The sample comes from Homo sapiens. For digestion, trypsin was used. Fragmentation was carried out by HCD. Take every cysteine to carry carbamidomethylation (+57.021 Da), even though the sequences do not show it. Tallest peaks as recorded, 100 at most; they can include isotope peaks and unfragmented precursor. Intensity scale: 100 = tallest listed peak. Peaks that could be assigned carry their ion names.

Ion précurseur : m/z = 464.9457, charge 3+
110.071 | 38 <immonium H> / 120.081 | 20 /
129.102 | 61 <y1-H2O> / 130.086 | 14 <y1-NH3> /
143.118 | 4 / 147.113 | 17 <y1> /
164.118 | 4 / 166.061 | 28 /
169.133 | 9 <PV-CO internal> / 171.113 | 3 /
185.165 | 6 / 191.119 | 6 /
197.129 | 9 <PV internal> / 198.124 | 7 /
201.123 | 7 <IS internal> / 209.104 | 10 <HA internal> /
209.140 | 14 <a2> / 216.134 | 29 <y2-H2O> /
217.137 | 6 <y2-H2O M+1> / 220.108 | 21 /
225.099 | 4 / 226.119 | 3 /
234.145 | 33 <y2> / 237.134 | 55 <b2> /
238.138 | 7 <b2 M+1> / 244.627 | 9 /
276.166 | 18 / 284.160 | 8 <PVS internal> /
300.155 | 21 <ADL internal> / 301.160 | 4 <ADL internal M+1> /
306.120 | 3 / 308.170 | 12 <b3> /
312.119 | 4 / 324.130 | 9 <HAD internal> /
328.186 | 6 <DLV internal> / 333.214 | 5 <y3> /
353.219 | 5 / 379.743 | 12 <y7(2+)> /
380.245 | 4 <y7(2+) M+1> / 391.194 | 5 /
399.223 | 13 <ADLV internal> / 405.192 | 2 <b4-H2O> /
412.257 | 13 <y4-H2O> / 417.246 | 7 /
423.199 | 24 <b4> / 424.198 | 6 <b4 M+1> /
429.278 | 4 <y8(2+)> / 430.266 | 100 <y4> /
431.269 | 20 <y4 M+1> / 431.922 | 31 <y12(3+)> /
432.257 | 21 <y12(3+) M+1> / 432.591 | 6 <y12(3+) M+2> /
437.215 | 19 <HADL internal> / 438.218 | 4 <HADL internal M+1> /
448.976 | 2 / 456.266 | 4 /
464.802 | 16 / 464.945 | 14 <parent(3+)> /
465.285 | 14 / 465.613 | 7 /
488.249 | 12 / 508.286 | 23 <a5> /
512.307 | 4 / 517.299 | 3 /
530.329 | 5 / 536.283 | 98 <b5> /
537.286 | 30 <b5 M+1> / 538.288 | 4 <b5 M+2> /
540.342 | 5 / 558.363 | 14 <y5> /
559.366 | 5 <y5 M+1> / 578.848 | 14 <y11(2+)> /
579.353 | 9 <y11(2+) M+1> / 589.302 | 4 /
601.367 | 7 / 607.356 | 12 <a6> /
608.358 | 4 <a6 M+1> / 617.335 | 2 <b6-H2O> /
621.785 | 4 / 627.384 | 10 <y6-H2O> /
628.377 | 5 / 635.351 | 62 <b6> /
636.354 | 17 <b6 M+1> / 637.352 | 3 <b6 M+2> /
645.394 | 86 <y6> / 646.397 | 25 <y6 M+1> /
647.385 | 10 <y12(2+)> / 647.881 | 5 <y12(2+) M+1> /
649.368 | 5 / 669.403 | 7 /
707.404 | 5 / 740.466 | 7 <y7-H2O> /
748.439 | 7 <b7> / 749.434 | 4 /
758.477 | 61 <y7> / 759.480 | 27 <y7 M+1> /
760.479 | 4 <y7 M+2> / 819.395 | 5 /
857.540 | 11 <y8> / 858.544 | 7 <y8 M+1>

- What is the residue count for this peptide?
  The peptide has 13 residues.

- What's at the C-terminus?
  K = lysine.

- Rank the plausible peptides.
  VHADLVISKPVSK [0.99]